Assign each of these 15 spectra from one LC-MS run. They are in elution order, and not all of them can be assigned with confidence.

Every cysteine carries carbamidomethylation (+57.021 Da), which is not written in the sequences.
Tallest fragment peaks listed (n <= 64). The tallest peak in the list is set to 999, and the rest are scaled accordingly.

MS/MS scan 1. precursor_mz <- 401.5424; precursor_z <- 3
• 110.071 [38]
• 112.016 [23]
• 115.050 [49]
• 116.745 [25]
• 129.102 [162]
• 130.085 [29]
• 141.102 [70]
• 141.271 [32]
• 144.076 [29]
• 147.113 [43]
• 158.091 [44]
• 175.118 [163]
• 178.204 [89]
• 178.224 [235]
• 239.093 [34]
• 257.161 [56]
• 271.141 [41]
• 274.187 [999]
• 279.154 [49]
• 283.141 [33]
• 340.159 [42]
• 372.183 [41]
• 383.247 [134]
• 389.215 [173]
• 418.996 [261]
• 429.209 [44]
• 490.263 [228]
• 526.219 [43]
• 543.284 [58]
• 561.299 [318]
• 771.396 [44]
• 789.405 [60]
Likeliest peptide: NGK(+114.04)EVATDVR, 0.99
Modifications: a diglycine remnant of ubiquitin on K3
Bond coverage: 6 of 9
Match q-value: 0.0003
Protein match: Cold shock domain-containing protein E1 (CSDE1, O75534)
Taxon: Homo sapiens
Order not fixed by the main ion series: N1-K3, E4-V5
Peak labels: y1 175.118 | y2 274.187 | y3 389.215 | y4 490.263 | y5 561.299 | y7 789.405 | y1-NH3 158.091 | y2-NH3 257.161 | y3-NH3 372.183 | y5-H2O 543.284 | y7-H2O 771.396 | b4-NH3 526.219 | a2 144.076 | int. GK(+114.04)E 429.209

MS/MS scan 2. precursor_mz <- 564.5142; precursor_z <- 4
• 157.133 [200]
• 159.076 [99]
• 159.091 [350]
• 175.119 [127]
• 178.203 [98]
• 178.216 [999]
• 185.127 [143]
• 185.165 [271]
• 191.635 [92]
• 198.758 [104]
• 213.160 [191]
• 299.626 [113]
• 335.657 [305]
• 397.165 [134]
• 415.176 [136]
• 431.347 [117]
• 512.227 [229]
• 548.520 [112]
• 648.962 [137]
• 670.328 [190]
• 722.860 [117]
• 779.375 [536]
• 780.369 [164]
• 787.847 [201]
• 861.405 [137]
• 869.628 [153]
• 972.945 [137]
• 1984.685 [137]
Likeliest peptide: HYNPWSMK(+114.04)CHQQQLQR, 0.90
Modifications: a diglycine remnant of ubiquitin on K8
Bond coverage: 5 of 15
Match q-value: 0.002
Protein match: Inositol hexakisphosphate kinase 2 (IP6K2, Q9UHH9)
Taxon: Homo sapiens
Order not fixed by the main ion series: H1-N3, S6-M7, K8-Q15
Peak labels: y1 175.119 | y9++ 670.328 | y11++ 779.375 | b3 415.176 | b4 512.227 | b3-H2O 397.165 | Imm-W 159.091

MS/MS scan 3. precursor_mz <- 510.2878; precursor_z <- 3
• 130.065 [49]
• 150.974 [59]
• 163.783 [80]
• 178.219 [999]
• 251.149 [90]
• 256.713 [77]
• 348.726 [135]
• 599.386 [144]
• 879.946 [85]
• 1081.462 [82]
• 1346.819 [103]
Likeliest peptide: LHPEELGGPPLK(+114.04)K, 0.65 or LHPEELGGPPLKK(+114.04), 0.25
The site of the modification is ambiguous.
Protein match: NGFI-A-binding protein 2 (NAB2, Q15742)
Taxon: Homo sapiens
Peak labels for the leading candidate: y4 599.386 | y5++ 348.726 | b2 251.149

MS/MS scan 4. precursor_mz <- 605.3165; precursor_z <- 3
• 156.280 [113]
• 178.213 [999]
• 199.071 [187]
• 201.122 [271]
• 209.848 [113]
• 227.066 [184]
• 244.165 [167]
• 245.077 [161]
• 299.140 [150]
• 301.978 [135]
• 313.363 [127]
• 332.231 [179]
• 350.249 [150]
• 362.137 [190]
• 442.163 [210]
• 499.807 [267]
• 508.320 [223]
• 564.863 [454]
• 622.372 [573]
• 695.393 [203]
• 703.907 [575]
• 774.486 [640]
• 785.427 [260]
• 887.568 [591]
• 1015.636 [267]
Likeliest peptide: EDYYDIQLSIK(+114.04)GKK, 0.70 or EDYYDIQLSIKGKK(+114.04), 0.20 or EDYYDIQLSIKGK(+114.04)K, 0.05
The site of the modification is ambiguous.
Protein match: Ubiquitin carboxyl-terminal hydrolase 7 (USP7, Q93009)
Taxon: Homo sapiens
Peak labels for the leading candidate: y3 332.231 | y6 774.486 | y7 887.568 | y8 1015.636 | y8++ 508.320 | y9++ 564.863 | y10++ 622.372 | y11++ 703.907 | y12++ 785.427 | b2 245.077 | y8-NH3++ 499.807 | y11-NH3++ 695.393 | b2-H2O 227.066 | int. LS 201.122 | int. DYY 442.163

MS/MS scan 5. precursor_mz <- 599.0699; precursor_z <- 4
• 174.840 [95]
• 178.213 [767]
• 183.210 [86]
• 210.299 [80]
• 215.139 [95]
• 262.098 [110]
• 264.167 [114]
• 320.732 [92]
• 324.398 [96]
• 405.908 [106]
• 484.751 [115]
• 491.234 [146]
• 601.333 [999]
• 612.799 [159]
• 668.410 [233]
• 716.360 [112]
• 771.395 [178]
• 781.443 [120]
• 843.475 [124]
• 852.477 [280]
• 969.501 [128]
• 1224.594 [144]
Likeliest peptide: FAAHLIAGAPSEGSGALK(+114.04)PELSR, 0.60
Peak labels: y5 601.333 | y6 843.475 | y14++ 771.395 | b8 781.443 | b9 852.477

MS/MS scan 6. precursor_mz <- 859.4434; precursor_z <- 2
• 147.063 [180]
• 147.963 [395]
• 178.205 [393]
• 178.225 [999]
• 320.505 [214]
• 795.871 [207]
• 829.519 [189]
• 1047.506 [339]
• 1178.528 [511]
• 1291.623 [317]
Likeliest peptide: IAK(+114.04)LMADVVEEETR, 0.60
Peak labels: y9 1047.506 | y10 1178.528 | y11 1291.623

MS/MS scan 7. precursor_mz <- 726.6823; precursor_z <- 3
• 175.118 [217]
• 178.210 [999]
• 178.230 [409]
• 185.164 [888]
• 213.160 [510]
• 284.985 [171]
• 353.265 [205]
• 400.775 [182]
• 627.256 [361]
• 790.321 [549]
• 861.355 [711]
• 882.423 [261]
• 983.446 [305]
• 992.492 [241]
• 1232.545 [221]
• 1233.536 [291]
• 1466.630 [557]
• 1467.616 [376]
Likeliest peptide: VLANNSLSFEK(+114.04)AYCEYR, 0.90
Modifications: a diglycine remnant of ubiquitin on K11
Bond coverage: 7 of 16
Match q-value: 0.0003
Protein match: Signal recognition particle subunit SRP72 (SRP72, O76094)
Taxon: Homo sapiens
Order not fixed by the main ion series: V1-L2, A3-L7, S8-F9, E10-K11, C14-Y16
Peak labels: y1 175.118 | y4 627.256 | y5 790.321 | y6 861.355 | y8 1232.545 | y10 1466.630 | y15++ 983.446 | b2 213.160 | a2 185.164

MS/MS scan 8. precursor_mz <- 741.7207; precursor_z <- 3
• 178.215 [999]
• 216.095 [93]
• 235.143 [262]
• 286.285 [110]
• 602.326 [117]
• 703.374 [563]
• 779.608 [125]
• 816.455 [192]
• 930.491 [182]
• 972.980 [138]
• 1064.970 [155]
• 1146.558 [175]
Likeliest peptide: YVCK(+114.04)VLSLDTNITNQVNK, 0.90
Modifications: a diglycine remnant of ubiquitin on K4
Bond coverage: 5 of 17
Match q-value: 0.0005
Protein match: DNA polymerase epsilon catalytic subunit A (POLE, Q07864)
Taxon: Homo sapiens
Order not fixed by the main ion series: Y1-L8, D9-T10, N14-K18
Peak labels: y5 602.326 | y6 703.374 | y7 816.455 | y8 930.491 | y10 1146.558 | b16-H2O++ 972.980 | a2 235.143 | int. TN 216.095

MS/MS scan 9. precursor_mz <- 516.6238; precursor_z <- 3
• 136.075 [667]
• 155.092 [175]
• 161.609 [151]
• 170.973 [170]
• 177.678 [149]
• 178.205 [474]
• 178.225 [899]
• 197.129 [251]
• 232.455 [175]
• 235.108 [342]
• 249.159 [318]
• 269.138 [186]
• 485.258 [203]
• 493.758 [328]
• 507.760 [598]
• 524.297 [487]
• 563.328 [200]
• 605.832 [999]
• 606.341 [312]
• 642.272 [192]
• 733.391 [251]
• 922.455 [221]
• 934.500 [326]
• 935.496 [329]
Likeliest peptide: (-17.03)-QLLYLEK(+114.04)YRPK, 0.75 or (-17.03)-QLLYLEKYRPK(+114.04), 0.15
The site of the modification is ambiguous.
Peak labels for the leading candidate: y4 563.328 | y6 934.500 | y7++ 524.297 | y8++ 605.832 | a2 197.129 | Imm-Y 136.075 | y6 iso1 935.496

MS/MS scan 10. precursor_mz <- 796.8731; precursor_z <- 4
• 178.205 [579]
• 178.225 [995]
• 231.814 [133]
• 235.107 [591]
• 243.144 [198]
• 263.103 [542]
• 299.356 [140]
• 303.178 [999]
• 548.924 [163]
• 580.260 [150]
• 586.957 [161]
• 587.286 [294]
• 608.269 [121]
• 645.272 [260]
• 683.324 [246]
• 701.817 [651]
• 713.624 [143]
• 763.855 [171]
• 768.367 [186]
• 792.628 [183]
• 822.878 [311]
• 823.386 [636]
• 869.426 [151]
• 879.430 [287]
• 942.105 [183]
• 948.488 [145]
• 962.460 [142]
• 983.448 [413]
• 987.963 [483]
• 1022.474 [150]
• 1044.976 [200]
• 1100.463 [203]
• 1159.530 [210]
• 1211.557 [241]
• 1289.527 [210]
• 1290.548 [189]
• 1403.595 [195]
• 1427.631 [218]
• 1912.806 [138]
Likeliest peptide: DFVNKYTDLDSELK(+114.04)IMCTVDHQDQR, 0.90
Modifications: a diglycine remnant of ubiquitin on K14
Bond coverage: 10 of 24
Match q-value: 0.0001
Protein match: E3 ubiquitin-protein ligase RNF213 (RNF213, Q63HN8)
Taxon: Homo sapiens
Order not fixed by the main ion series: D1-F2, V3-D8, S11-E12, M16-D20, H21-D23, Q24-R25
Peak labels: y2 303.178 | y5 683.324 | y10 1289.527 | y10++ 645.272 | y11++ 701.817 | y12++ 822.878 | y12+++ 548.924 | y13++ 879.430 | y16++ 1044.976 | b2 263.103 | b8 983.448 | b10 1211.557 | b12 1427.631 | b5-NH3 587.286 | a2 235.107 | int. NK 243.144

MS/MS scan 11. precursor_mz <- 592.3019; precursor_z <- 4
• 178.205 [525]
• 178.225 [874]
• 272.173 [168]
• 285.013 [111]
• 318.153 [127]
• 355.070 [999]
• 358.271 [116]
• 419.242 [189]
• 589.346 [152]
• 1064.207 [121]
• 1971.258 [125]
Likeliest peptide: VPELYEIHK(+114.04)EFYDGLFPR, 0.60
Peak labels: y2 272.173 | y3 419.242 | y5 589.346

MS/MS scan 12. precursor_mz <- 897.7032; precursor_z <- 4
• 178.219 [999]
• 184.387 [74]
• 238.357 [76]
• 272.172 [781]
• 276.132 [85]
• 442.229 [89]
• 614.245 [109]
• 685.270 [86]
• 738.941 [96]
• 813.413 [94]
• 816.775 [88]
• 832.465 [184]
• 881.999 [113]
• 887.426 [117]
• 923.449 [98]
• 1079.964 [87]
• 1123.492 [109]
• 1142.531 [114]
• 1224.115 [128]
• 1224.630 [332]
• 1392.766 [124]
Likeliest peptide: QAIEELEGAAEPEEEEAVGMPKPLQK(+114.04)VLADPR, 0.35 or QAIEELEGAAEPEEEEAVGMPK(+114.04)PLQKVLADPR, 0.25
The site of the modification is ambiguous.
Peak labels for the leading candidate: y2 272.172 | y14++ 832.465 | y15++ 881.999 | y21++ 1224.115 | b4 442.229 | b9-H2O 923.449 | int. PEEEEA 685.270

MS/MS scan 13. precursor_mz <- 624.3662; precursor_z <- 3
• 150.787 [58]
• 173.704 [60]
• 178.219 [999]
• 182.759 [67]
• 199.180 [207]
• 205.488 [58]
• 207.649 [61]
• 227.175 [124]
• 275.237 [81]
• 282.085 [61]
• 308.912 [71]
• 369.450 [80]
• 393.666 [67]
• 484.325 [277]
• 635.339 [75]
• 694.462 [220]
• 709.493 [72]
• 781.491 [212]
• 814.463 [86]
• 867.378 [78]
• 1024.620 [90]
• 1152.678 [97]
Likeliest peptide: LLFTMLEK(+114.04)SPLPIVR, 0.90
Modifications: a diglycine remnant of ubiquitin on K8
Bond coverage: 5 of 14
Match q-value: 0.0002
Protein match: Condensin complex subunit 1 (NCAPD2, Q15021)
Taxon: Homo sapiens
Order not fixed by the main ion series: F3-L6, E7-K8, P10-L11, P12-R15
Peak labels: y4 484.325 | y6 694.462 | y7 781.491 | y9 1152.678 | b2 227.175 | a2 199.180

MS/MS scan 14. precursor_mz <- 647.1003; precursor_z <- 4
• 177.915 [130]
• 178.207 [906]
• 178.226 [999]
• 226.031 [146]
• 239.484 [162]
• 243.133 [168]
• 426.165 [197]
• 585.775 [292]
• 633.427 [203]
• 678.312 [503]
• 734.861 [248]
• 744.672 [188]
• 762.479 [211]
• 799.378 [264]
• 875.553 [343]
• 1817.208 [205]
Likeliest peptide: K(+114.04)PLHYAADCGQLEILEFLLLK, 0.90
Modifications: a diglycine remnant of ubiquitin on K1
Bond coverage: 7 of 20
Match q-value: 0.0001
Protein match: Myotrophin (MTPN, P58546)
Taxon: Homo sapiens
Order not fixed by the main ion series: K1-C9, G10-Q11, F17-K21
Peak labels: y5 633.427 | y6 762.479 | y7 875.553 | b9++ 585.775 | b11++ 678.312 | b12++ 734.861 | b13++ 799.378

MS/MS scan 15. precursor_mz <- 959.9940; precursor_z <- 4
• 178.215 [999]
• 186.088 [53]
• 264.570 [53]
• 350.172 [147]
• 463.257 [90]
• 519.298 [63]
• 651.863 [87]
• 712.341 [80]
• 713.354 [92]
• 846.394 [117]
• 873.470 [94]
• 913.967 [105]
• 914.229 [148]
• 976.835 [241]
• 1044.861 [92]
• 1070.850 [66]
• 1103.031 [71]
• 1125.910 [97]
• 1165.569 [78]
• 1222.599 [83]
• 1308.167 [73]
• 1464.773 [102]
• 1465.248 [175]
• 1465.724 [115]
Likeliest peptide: SVYIK(+114.04)GFPTDATLDDIKEWLEDKGQVLNIQMR, 0.40 or SVYIKGFPTDATLDDIK(+114.04)EWLEDKGQVLNIQMR, 0.10 or SVYIKGFPTDATLDDIKEWLEDK(+114.04)GQVLNIQMR, 0.10
The site of the modification is ambiguous.
Peak labels for the leading candidate: y22++ 1308.167 | y25+++ 976.835 | y27+++ 1044.861 | b3 350.172 | b4 463.257 | b10 1222.599

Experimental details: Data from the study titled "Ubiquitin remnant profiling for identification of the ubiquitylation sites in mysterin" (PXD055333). The origin of the sample is Homo sapiens. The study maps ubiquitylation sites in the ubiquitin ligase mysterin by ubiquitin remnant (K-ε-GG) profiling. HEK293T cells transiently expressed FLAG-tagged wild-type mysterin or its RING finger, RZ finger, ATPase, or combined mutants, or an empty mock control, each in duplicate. Cleaved with trypsin. Instrument used: Orbitrap Fusion Lumos. Fragmentation used: HCD.